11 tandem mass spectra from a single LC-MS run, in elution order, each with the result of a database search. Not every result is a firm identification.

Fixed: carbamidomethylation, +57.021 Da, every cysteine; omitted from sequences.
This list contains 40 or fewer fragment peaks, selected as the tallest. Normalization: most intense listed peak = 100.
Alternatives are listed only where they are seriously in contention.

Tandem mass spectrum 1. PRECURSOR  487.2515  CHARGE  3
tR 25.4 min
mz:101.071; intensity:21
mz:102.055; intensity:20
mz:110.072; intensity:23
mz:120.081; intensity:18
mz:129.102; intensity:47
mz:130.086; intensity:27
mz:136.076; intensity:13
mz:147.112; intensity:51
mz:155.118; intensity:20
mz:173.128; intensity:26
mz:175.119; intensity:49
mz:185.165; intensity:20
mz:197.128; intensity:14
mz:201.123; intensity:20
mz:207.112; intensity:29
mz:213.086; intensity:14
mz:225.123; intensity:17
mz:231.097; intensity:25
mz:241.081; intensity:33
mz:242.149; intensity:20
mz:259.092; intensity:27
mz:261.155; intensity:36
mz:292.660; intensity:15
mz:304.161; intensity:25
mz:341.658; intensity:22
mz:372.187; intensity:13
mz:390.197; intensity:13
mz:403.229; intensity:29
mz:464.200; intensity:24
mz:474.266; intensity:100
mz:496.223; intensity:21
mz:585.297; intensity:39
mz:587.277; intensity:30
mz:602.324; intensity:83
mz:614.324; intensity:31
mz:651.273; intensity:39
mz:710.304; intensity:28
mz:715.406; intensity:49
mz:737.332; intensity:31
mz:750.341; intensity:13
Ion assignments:
y1+ +K	147.11
b6+	602.32
b7+ +L	715.41
y1-H2O+	129.10
y1-NH3+	130.09
b6-NH3+	585.30
b6-H2O++	292.66
immonium E	102.06
ID: KEASVSLNTGGDPGK
Confidence: 0.60
Close rivals: something unlisted, probability 0.40

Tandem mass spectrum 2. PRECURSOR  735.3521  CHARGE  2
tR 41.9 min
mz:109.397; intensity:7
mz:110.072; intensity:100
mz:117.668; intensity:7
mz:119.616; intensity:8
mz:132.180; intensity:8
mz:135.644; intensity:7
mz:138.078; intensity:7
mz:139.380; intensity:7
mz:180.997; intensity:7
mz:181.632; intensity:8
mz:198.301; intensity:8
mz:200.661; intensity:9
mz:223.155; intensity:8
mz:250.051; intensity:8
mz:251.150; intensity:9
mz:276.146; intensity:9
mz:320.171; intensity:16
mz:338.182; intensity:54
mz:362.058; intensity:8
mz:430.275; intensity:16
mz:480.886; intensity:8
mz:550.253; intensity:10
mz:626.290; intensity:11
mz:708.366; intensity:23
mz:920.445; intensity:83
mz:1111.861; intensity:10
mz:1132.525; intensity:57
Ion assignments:
y4+	430.28
y6+ +YD	708.37
y8+ +PD	920.45
y10+ +PD	1132.53
b3+ +TVH	338.18
y11-H2O++	626.29
b3-H2O+	320.17
immonium H	110.07
ID: TVHPDPDYDAALR
Confidence: 0.90
Close rivals: none

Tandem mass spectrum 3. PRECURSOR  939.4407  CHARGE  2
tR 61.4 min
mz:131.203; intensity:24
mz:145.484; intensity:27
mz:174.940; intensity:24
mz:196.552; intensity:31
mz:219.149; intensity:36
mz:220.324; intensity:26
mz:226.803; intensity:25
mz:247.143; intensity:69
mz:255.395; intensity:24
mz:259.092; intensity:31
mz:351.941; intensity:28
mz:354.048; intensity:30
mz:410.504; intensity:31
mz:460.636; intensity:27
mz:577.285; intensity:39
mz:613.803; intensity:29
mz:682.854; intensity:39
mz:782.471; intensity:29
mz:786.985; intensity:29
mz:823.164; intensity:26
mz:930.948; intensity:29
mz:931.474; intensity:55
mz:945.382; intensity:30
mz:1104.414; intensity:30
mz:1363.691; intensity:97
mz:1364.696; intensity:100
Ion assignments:
y5+	577.29
y9+	931.47
b2+ +FV	247.14
a2+	219.15
ID: FVEEVDNNPSAVSEVDK
Confidence: 0.60
Close rivals: something unlisted, probability 0.40

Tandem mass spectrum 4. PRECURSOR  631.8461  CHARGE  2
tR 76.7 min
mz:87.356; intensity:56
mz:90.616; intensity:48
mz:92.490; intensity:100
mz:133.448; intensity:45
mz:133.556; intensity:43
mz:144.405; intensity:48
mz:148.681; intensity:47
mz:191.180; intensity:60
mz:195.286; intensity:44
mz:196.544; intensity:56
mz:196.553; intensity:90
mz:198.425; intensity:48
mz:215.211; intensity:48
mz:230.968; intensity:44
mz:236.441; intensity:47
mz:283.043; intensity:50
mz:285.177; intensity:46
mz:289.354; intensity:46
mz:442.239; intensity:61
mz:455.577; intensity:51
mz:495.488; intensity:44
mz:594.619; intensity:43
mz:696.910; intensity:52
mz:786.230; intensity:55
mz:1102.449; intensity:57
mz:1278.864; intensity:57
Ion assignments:
b4+	442.24
ID: SRPTGLVTFER
Confidence: 0.60
Close rivals: something unlisted, probability 0.40

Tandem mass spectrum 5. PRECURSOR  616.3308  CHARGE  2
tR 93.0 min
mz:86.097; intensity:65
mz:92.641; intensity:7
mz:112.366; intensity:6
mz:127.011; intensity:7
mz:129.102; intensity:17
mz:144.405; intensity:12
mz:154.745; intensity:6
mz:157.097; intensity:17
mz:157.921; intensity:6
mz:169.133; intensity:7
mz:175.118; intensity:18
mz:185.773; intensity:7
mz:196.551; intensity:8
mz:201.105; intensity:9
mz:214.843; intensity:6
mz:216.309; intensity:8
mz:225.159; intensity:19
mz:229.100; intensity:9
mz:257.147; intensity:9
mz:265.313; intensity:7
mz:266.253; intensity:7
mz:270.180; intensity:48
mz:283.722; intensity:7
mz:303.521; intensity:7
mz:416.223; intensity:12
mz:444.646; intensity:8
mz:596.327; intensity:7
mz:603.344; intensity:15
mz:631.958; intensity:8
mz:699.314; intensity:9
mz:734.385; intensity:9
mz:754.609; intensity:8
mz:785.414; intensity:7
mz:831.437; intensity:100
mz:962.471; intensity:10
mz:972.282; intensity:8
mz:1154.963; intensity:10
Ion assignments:
y1+ +R	175.12
y5+	603.34
y6+ +M	734.39
y7+ +P	831.44
y7++	416.22
y8+ +M	962.47
b2+ +GV	157.10
b3+ +L	270.18
a2+	129.10
int(MP-CO)	201.11
int(MP)	229.10
immonium L/I	86.10
ID: GVLMPMVETVR
Confidence: 0.99
Close rivals: none

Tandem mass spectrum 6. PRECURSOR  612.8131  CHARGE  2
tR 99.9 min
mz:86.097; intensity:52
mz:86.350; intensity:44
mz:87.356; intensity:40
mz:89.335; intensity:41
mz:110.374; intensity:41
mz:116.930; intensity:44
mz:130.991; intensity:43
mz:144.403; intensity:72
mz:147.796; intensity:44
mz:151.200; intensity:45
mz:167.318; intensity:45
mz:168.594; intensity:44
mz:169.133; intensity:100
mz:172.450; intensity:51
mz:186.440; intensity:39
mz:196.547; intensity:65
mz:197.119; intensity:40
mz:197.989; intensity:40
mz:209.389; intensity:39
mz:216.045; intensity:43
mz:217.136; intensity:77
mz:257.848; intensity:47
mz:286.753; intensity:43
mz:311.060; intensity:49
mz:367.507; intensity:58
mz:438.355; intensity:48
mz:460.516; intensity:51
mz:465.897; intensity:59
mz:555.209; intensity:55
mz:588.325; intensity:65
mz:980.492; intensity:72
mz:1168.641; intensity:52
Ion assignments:
y5+	588.33
y9+	980.49
a2+	217.14
immonium L/I	86.10
ID: LMTSGFWGVAR
Confidence: 0.60
Close rivals: something unlisted, probability 0.40

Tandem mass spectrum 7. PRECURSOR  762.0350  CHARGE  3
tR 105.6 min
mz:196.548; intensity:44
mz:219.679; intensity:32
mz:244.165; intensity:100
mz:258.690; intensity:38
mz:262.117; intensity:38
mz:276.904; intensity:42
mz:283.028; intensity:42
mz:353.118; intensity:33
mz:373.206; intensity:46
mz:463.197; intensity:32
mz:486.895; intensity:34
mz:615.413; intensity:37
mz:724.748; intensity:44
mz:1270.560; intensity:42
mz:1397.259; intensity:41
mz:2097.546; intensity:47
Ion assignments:
y2+ +KP	244.17
y3+ +E	373.21
b2+ +NF	262.12
ID: NFNQTSNLTAHMRTHTGEKP
Confidence: 0.60
Close rivals: something unlisted, probability 0.40

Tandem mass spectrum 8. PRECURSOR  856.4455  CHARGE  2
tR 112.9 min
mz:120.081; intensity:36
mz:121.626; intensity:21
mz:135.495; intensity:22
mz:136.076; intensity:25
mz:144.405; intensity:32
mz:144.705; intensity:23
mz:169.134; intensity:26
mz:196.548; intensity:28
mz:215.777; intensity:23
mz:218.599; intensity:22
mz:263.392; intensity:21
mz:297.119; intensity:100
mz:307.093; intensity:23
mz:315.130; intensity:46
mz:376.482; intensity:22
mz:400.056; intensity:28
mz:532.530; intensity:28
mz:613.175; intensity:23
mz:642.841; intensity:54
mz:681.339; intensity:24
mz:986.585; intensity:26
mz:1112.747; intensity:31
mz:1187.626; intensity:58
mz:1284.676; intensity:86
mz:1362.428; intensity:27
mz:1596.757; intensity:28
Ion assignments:
y12+	1187.63
y13+ +P	1284.68
y13++	642.84
b3+ +EAN	315.13
b3-H2O+	297.12
ID: EANLPPGGMAAVGLTWK
Confidence: 0.60
Close rivals: something unlisted, probability 0.40

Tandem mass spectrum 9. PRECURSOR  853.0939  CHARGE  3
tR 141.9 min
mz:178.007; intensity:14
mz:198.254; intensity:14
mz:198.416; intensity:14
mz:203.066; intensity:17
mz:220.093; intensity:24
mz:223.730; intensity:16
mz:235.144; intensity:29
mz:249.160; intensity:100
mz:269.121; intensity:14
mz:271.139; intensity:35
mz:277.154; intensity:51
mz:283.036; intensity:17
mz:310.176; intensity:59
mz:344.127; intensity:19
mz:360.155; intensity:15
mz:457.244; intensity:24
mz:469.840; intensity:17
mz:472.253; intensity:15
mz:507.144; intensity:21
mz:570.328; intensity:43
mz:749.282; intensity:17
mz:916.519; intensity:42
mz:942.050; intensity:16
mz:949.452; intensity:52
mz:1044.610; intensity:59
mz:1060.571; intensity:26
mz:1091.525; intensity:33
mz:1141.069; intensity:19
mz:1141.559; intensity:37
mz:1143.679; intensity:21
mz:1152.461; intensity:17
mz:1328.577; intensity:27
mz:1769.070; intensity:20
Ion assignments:
y2+ +YK	310.18
y3+ +F	457.24
y4+ +L	570.33
y15++	949.45
y18++ +GNL	1091.53
y19++ +V	1141.07
b2+ +IY	277.15
a2+	249.16
int(VGN)	271.14
int(PMD)	344.13
ID: IYVGNLPMDVQERDIEDLFYK
Confidence: 0.90
Close rivals: none

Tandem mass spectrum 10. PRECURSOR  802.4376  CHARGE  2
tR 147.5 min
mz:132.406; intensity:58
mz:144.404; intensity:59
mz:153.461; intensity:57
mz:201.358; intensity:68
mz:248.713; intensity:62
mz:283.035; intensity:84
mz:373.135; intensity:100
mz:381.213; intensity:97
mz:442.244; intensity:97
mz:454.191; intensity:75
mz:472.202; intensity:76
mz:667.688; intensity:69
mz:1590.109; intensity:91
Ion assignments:
y3+ +FSK	381.21
b3+ +EDQ	373.14
b4+ +V	472.20
b4-H2O+	454.19
ID: EDQVIQLVNAIFSK
Confidence: 0.60
Close rivals: something unlisted, probability 0.40

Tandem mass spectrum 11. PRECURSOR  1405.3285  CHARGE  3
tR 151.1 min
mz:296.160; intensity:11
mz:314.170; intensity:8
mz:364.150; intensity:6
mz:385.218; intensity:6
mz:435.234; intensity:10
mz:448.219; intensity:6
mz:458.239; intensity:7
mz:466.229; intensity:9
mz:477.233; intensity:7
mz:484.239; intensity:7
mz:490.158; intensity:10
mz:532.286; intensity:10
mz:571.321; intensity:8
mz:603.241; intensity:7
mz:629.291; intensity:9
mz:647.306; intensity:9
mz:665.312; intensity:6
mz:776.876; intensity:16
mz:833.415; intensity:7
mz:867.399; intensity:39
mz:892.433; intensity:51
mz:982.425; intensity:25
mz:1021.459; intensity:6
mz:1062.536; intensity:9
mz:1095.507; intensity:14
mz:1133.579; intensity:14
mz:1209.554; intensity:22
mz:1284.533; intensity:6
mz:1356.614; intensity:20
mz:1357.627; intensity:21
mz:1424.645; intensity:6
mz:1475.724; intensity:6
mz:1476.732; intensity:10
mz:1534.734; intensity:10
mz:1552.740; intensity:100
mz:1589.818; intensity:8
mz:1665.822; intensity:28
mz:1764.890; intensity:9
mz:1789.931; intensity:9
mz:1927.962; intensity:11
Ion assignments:
y3+ +THK	385.22
y4+ +F	532.29
y7+ +GYD	867.40
y8+ +D	982.43
y9+ +I	1095.51
y10+ +N	1209.55
y11+ +F	1356.61
y13+ +PV	1552.74
y13++	776.88
y14+ +L	1665.82
y14++	833.42
y15+ +V	1764.89
y16+ +Y	1927.96
b3+ +EAL	314.17
b6+ +STY	665.31
b12+	1284.53
y13-H2O+	1534.73
b3-H2O+	296.16
b5-H2O+	484.24
int(DFT)	364.15
int(PVFN)	458.24
int(DVYV)	477.23
int(DQMD)	490.16
int(PVFNI)	571.32
y11+ M+1	1357.63
ID: EALSTYGTDSQMTSLLDQMDVYVLPVFNIDGYDFTHK
Confidence: 0.90
Close rivals: none
Probable second peptide in the scan: ENTADDNFLSLLNEVAGIPAASMPYR [z=2] - y3+ 435.23, y8+ 892.43, y10+ 1062.54, y11+ 1133.58, y14+ 1475.72

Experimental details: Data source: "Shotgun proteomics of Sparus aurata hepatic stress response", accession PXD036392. Taxonomy: Sparus aurata. Liver proteins extracted in urea/thiourea/CHAPS, cleaned up, SP3 digestion with Trypsin/LysC; 500 ng peptides on nanoLC (50 cm C18 EASY-Spray) coupled to Q Exactive, positive-mode DDA top-10 HCD, label-free. The peptides result from digestion with trypsin. Mass spectrometer: Q Exactive.